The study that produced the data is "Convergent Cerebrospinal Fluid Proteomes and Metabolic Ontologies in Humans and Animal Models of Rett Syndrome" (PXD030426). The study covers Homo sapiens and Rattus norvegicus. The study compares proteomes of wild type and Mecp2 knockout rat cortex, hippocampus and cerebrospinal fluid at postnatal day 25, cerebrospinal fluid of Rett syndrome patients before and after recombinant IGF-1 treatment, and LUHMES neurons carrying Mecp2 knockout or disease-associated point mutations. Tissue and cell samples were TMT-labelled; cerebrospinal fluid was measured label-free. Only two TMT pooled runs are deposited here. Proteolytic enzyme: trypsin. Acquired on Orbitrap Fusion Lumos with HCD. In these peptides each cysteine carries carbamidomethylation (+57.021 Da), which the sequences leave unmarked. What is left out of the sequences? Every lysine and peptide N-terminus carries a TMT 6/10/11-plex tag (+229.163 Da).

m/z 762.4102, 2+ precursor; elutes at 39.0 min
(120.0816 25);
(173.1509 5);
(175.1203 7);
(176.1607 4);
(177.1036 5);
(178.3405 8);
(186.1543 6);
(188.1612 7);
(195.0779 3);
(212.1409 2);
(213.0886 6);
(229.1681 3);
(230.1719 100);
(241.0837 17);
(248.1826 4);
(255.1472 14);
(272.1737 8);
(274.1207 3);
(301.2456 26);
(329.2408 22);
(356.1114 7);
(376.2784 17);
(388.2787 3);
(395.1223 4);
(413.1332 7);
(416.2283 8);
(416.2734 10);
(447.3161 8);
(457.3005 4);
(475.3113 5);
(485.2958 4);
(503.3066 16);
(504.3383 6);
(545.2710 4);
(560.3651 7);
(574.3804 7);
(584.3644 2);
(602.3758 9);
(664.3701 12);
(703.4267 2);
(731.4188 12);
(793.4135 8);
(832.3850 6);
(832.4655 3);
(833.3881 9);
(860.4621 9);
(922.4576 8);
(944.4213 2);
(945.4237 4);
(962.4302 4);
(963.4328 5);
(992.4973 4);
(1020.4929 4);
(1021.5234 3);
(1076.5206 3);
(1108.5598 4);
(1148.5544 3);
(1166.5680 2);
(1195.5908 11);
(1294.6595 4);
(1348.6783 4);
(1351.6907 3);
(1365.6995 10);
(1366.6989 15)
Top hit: VSSVEECQK 99%
Modified residues: only the fixed ones
Elemental formula: C58[13C]8H112N14[15N]2O22S
Calculated monoisotopic mass: 1522.8067 Da
Mass error: -0.6 ppm
Bonds covered: 8 of 8
Protein match: Plasma kallikrein (KLKB1, P03952)
Location: 131-139
Taxon: Homo sapiens
Peak assignments: cleaved tag at 230.17, a(1) at 301.25, b(1) at 329.24, y(1) at 376.28, b(3) at 503.31, b(5) at 731.42, y(3) at 664.37, y(8) at 1195.59, b(2) at 416.27, b(6) at 860.46, b(4) at 602.38, y(5) at 922.46, y(4) at 793.41, a(4) at 574.38, y(2) at 504.34, a(3) at 475.31, y(7) at 1108.56, b(7) at 1020.49, a(7) at 992.50, b(3)-18 at 485.30, y(6) at 1021.52, b(8) at 1148.55, a(6) at 832.47, a(2) at 388.28, a(5) at 703.43, b(4)-18 at 584.36